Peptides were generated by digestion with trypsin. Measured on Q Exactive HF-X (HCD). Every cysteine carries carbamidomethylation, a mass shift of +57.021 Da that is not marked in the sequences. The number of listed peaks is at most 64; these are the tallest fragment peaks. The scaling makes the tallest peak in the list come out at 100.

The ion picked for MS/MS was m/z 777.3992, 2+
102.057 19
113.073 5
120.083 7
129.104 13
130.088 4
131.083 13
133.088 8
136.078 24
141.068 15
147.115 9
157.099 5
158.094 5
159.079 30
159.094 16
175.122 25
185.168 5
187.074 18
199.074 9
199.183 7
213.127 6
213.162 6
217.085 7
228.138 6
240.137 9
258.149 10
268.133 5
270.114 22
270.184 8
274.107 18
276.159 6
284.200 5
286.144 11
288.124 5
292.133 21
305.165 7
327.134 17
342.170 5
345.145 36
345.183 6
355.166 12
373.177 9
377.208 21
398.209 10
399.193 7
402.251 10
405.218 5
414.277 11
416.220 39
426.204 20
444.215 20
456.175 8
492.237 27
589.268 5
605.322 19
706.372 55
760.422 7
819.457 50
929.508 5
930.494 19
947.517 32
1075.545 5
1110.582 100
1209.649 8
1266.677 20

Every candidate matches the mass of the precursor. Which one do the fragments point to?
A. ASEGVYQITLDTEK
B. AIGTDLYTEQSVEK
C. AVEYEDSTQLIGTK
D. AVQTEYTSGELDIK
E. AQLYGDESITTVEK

Choice A (ASEGVYQITLDTEK).

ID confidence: very strong
Fragment assignments: 1110.582 is y9, 706.372 is y6, 819.457 is y7, 416.220 is a5, 345.145 is b4, 947.517 is y8, 159.079 is b2, 492.237 is y4, 136.078 is Y immonium, 270.114 is b3-H2O, 292.133 is int(YQ), 377.208 is y3, 1266.677 is y11, 426.204 is b5-H2O, 444.215 is b5, 930.494 is y8-NH3, 605.322 is y5, 102.057 is E immonium, 274.107 is int(SEG), 187.074 is int(EG), 327.134 is b4-H2O, 141.068 is b2-H2O, 129.104 is y1-H2O, 131.083 is a2, 286.144 is int(EGV), 258.149 is y2-H2O, 147.115 is y1, 199.074 is int(SE-H2O), 373.177 is int(SEGV), 1209.649 is y10, 217.085 is int(SE), 276.159 is y2, 288.124 is b3, 929.508 is y8-H2O, 268.133 is int(EGV-H2O), 405.218 is int(YQI), 157.099 is int(GV), 589.268 is b6-H2O, 130.088 is y1-NH3